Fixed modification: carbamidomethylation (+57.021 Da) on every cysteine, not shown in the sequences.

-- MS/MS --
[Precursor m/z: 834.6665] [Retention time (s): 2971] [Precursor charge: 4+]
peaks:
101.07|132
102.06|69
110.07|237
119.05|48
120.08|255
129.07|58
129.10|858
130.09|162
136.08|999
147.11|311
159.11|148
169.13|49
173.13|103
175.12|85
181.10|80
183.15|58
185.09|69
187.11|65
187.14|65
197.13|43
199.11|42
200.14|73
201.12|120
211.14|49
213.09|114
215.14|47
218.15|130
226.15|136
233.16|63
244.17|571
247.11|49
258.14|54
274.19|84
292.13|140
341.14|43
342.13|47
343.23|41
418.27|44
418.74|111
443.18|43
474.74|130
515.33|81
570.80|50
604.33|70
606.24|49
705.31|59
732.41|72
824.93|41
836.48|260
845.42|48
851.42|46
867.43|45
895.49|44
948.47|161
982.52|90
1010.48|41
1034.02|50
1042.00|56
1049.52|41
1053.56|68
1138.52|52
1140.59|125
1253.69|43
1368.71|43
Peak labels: 147.11 -> y1 +K, 218.15 -> y2 +A, 159.11 -> y3++ +V, 418.27 -> y4 +T, 604.33 -> y6 +AD, 895.49 -> y8 +YK, 982.52 -> y9 +S, 1053.56 -> y10 +A, 1140.59 -> y11 +S, 570.80 -> y11++, 1253.69 -> y12 +L, 1368.71 -> y13 +D, 845.42 -> y16++ +SYA, 1034.02 -> y19++ +YTL, 129.07 -> b2 +GA, 292.13 -> b3 +Y, 867.43 -> b15++, 1042.00 -> b18++ +YAD, 129.10 -> y1-H2O, 130.09 -> y1-NH3, 200.14 -> y2-H2O, 201.12 -> y2-NH3, 258.14 -> y5-H2O++, 1138.52 -> b10-H2O, 101.07 -> a2, 187.14 -> int. TL-CO, 197.13 -> int. TL-H2O, 215.14 -> int. TL, 102.06 -> imm(E), 110.07 -> imm(H), 136.08 -> imm(Y)
Sequence: GAYQNDEIKHIYTLSYADLSASYKADTVAK (99%)
Mods: none
Monoisotopic mass: 3334.6358 Da
Explained intensity: 58%
Cleavages seen: 16 of 29
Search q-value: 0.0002
Observed mass: 3334.637 Da
Order taken from the database: G1-A2, Q4-I11, Y12-L14, Y16-A17, Y23-K24, A25-D26

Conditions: The peptides come from proteins digested with trypsin. Which instrument? Q Exactive HF-X.